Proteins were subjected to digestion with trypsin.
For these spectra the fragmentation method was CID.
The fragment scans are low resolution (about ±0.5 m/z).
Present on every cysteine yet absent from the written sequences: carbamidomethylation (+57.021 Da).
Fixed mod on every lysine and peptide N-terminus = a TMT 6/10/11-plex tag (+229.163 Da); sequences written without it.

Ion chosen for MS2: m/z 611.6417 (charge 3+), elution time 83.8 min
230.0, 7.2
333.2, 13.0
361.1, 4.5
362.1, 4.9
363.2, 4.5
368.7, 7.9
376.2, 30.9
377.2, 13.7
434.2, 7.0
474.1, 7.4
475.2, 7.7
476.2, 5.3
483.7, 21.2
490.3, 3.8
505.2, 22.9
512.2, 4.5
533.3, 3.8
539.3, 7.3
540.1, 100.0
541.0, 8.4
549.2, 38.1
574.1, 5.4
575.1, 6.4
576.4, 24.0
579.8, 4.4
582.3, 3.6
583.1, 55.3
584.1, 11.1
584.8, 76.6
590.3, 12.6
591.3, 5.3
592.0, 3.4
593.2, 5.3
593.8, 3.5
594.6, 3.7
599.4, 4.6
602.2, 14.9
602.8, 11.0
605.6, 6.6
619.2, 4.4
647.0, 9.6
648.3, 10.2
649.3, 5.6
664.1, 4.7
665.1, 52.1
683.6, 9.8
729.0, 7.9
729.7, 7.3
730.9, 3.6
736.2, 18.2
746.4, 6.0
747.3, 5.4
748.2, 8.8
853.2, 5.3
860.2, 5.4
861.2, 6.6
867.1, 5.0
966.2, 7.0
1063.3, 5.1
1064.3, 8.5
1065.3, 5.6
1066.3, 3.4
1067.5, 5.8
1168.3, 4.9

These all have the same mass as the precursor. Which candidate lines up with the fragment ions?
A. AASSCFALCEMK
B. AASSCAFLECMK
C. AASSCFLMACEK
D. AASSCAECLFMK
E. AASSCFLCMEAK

Selected: C, AASSCFLMACEK.

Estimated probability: 0.99
Peak identities: 333.2 y3^2; 376.2 y1; 483.7 b7^2; 505.2 y2; 540.1 b8-H2O^2; 549.2 b8^2; 584.8 b9^2; 648.3 y3-NH3; 649.3 y3-NH3 13C; 665.1 y3; 736.2 y4; 853.2 b6